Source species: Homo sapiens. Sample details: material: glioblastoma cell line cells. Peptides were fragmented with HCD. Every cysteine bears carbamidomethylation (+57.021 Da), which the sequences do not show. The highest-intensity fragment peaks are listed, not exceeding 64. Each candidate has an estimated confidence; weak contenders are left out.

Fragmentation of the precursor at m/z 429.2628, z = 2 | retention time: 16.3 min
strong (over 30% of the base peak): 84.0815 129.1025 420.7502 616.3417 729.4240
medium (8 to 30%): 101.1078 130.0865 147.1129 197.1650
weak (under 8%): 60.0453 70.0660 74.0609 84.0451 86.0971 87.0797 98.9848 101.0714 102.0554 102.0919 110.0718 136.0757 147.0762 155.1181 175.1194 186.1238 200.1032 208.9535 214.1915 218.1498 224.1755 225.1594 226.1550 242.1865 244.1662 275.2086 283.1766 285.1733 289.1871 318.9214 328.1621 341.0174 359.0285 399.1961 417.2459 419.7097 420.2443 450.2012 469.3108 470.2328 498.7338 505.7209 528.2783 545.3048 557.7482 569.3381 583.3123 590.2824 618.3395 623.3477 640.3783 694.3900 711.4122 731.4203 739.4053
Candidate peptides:
* KIAQQAAK (0.90)
Chemical formula: C37H68N12O11
Error: -2.3 ppm
Share of listed intensity explained: 77%
Source protein: DNA repair protein RAD50 (RAD50, Q92878)
Taxon: Homo sapiens
Precursor neutral mass: 856.511 Da
Order taken from the database: none
Fragment ions: 84.0451 Q-NH3 immonium, 84.0815 K-NH3 immonium, 86.0971 L/I immonium, 101.0714 Q immonium, 101.1078 a1, 129.1025 y1-H2O, 130.0865 y1-NH3, 147.1129 y1, 200.1032 internal AQ, 214.1915 a2, 218.1498 y2, 224.1755 b2-H2O, 225.1594 b2-NH3, 242.1865 b2, 285.1733 b5++, 289.1871 y3, 328.1621 internal AQQ, 399.1961 internal AQQA, 417.2459 y4, 420.7502 precursor-NH3++, 528.2783 y5-NH3, 545.3048 y5, 569.3381 b5, 616.3417 y6, 623.3477 b6-NH3, 640.3783 b6, 694.3900 b7-NH3, 711.4122 b7, 729.4240 y7